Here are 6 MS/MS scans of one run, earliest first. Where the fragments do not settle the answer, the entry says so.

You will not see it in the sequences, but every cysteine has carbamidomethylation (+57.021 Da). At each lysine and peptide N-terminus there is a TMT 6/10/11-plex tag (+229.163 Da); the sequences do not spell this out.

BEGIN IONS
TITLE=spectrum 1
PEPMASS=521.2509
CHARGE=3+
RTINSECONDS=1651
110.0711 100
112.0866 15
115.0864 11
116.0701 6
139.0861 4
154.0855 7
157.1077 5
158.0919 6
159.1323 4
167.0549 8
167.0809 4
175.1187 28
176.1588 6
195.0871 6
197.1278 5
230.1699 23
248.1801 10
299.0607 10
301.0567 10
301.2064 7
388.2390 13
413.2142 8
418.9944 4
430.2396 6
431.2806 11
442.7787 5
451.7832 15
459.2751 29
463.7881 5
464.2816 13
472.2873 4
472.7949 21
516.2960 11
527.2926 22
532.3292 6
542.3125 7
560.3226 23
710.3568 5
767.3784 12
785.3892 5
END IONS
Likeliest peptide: ASATHGGGS[Phospho]PPGTR
Confidence: 0.99
Mass error: +3.8 ppm; Backbone bonds with an ion: 7 of 13
Fragment annotation:
110.0711: H immonium
112.0866: R-NH3 immonium
157.1077: y1-H2O
158.0919: y1-NH3
175.1187: y1
195.0871: int HG
230.1699: tag ion
301.2064: b1
388.2390: b2
413.2142: y4-NH3
430.2396: y4
431.2806: a3
459.2751: b3
527.2926: y5
532.3292: a4
542.3125: b4-H2O
560.3226: b4
710.3568: y8-H3PO4
767.3784: y9-H3PO4

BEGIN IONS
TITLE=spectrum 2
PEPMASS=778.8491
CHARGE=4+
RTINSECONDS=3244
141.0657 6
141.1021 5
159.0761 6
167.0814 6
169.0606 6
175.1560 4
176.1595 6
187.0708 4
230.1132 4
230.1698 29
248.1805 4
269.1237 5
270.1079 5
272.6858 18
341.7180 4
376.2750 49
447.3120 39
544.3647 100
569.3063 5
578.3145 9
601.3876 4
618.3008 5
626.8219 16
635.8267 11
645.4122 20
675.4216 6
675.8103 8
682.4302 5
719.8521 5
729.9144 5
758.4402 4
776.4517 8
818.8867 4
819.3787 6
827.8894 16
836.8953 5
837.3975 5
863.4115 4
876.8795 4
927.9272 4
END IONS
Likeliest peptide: RRAS[Phospho]WASEN[Deamidated]GETDAEGT[Phospho]QMTPAK
Confidence: 0.90
Mass error: -3.3 ppm; Backbone bonds with an ion: 5 of 22
Fragment annotation:
141.0657: int AS-H2O
159.0761: int AS
169.0606: int GE-H2O
187.0708: int GE
230.1698: tag ion
272.6858: y3^2+
341.7180: b4-H3PO4^2+
376.2750: y1
447.3120: y2
544.3647: y3
578.3145: b8-H3PO4^2+
618.3008: b8-H2O^2+
635.8267: b9-H3PO4^2+
645.4122: y4
675.8103: b9-H2O^2+
682.4302: b4-H3PO4
758.4402: y5-H2O
776.4517: y5
836.8953: b13-H3PO4^2+
837.3975: b13-H3PO4^2+ M+1
876.8795: b13-H2O^2+

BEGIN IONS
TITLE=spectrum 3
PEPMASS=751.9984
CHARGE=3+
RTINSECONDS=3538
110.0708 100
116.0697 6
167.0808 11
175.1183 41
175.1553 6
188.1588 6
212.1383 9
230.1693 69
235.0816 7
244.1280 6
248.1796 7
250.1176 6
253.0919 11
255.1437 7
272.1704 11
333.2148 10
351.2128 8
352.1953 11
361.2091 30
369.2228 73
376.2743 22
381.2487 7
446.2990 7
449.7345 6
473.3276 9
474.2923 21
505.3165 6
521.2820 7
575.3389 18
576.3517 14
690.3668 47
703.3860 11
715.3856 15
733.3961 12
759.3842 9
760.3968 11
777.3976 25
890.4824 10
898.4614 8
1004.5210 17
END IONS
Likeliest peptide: MITN[Deamidated]S[Phospho]LNHDS[Phospho]PPSTPPR
Confidence: 0.60
Lower-ranked matches: MITNSLNHDS[Phospho]PPST[Phospho]PPR via the M+1 peak (prob. 0.10)
Fragment annotation, taking the likeliest candidate:
110.0708: H immonium
175.1183: y1
230.1693: tag ion
253.0919: int HD
255.1437: y2-NH3
272.1704: y2
333.2148: a1
351.2128: y3-H2O
352.1953: y3-NH3
361.2091: b1
369.2228: y3
446.2990: a2
474.2923: b2
575.3389: b3
690.3668: b4
733.3961: y7-H2O
759.3842: b5-H3PO4

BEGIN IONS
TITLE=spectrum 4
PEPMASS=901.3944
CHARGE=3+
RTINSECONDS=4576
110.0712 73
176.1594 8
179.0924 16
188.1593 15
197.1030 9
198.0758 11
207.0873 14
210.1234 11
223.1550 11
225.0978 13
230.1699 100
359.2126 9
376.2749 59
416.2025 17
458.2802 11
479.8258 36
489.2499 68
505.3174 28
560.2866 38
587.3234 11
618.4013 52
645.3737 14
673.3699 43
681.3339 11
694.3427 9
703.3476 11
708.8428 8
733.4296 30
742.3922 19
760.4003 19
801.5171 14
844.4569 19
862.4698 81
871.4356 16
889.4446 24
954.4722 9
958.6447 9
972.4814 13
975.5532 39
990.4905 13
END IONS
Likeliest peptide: GSDALSETS[Phospho]S[Phospho]VS[Phospho]HIEDLEK
Confidence: 0.85
Mass error: +1.3 ppm; Backbone bonds with an ion: 12 of 18
Fragment annotation:
110.0712: H immonium
230.1699: tag ion
376.2749: y1
489.2499: b3
505.3174: y2
560.2866: b4
618.4013: y3
645.3737: a5
673.3699: b5
681.3339: y9-NH3^2+
733.4296: y4
742.3922: b6-H2O
760.4003: b6
844.4569: y5-H2O
862.4698: y5
871.4356: b7-H2O
889.4446: b7
972.4814: b8-H2O
975.5532: y6
990.4905: b8

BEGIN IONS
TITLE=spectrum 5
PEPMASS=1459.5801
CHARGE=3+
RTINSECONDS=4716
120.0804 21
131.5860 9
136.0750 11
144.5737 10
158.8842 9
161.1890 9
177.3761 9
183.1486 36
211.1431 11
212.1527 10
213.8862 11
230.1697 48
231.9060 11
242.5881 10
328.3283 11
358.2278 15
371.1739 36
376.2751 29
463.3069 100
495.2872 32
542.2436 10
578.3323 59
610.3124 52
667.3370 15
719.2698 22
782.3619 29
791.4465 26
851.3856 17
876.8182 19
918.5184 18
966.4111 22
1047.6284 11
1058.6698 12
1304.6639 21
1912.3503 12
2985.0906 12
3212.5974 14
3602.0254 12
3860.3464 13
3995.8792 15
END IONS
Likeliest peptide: AGHDGDS[Phospho]DGDS[Phospho]DDEEGYFICPITDDPSSNQNVN[Deamidated]SK
Confidence: 0.90
Mass error: -2.7 ppm; Backbone bonds with an ion: 10 of 34
Fragment annotation:
120.0804: F immonium
136.0750: Y immonium
183.1486: int PI-CO
211.1431: int PI
230.1697: tag ion
358.2278: b2
371.1739: int ICP
376.2751: y1
463.3069: y2
495.2872: b3
542.2436: int PITDD
578.3323: y3
610.3124: b4
667.3370: b5
782.3619: b6
791.4465: y5
851.3856: b7-H3PO4
966.4111: b8-H3PO4
1304.6639: y10

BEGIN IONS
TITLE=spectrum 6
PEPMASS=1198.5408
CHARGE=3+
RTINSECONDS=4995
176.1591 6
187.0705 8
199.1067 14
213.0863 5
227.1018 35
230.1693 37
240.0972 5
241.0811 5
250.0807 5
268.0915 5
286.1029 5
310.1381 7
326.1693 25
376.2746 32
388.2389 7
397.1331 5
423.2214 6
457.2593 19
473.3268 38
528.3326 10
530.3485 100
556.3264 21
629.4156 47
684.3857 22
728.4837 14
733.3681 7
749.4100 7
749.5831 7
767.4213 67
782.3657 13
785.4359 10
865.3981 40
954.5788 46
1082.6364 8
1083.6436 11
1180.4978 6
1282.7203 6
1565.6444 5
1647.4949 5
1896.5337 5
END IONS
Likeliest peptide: TGS[Phospho]VQT[Phospho]PPDLES[Phospho]SEEVDAAEGAPEVVGPK
Confidence: 0.40
Lower-ranked matches: TGS[Phospho]VQT[Phospho]PPDLESS[Phospho]EEVDAAEGAPEVVGPK (prob. 0.35); TGS[Phospho]VQTPPDLES[Phospho]S[Phospho]EEVDAAEGAPEVVGPK (prob. 0.10)
The fragments leave the site open.
Fragment annotation, taking the likeliest candidate:
187.0705: int DA
199.1067: int PE-CO
213.0863: int PD
227.1018: int PE
230.1693: tag ion
310.1381: int PPD
326.1693: int PDL
376.2746: y1
388.2389: b2
423.2214: int PPDL
457.2593: b3-H3PO4
473.3268: y2
530.3485: y3
556.3264: b4-H3PO4
629.4156: y4
684.3857: b5-H3PO4
728.4837: y5
782.3657: b5
865.3981: b6-H3PO4
954.5788: y7
1082.6364: y9
1083.6436: y9 M+1
1282.7203: y11

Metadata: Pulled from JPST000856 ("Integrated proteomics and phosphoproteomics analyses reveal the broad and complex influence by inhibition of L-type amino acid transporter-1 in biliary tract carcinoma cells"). The material is from Homo sapiens. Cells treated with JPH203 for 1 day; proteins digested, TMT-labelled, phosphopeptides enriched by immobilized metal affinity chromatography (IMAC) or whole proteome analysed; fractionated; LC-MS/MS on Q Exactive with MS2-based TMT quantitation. Recorded for this sample: strain: KKU-100; material: biliary tract cancer cells; extract: IMAC phosphopeptide enrichment. The protease here was trypsin. Measured on Q Exactive.